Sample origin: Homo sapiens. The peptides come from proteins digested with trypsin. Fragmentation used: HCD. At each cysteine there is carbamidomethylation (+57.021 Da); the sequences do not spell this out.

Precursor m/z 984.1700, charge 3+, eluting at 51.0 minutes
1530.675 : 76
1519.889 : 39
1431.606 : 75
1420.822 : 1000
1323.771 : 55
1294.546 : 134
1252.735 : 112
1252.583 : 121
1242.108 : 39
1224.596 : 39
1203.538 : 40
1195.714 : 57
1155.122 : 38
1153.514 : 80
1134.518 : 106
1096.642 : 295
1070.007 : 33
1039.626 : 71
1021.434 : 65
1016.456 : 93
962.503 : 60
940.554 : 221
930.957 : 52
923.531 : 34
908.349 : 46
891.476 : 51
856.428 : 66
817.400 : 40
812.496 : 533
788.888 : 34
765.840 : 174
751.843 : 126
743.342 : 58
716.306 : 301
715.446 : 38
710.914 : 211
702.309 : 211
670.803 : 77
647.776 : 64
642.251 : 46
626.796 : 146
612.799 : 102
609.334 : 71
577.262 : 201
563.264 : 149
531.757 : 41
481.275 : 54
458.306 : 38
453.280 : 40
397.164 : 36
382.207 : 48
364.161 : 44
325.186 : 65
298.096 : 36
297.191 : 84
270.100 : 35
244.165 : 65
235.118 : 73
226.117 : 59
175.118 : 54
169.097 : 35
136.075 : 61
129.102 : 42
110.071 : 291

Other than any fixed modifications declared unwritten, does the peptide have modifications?
Modifications to report: none.

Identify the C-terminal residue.
Arginine, written R.

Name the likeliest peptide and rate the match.
YDPHEHELICHVPAGVGVQPGTVALVR (confidence 99%)

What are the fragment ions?
immonium H 110.07
immonium Y 136.08
int. PA 169.10
y1 175.12
int. QP 226.12
int. PH 235.12
int. CH-CO 270.10
int. CH 298.10
int. VQP 325.19
int. PHE 364.16
int. GVQP 382.21
int. CHV 397.16
y4 458.31
int. PAGVGV 481.28
b5 642.25
b10++ 647.78
y15++ 710.91
y7 715.45
b11++ 716.31
int. PHEHEL 743.34
b12++ 765.84
y8 812.50
y25+++ 891.48
b7 908.35
y9-NH3 923.53
y9 940.55
b8 1021.43
y10 1039.63
b19++ 1070.01
y11 1096.64
b9 1134.52
y22++ 1155.12
y12 1195.71
y13 1252.74
b10 1294.55
y14 1323.77
y15 1420.82
b11 1431.61
y16 1519.89
b12 1530.68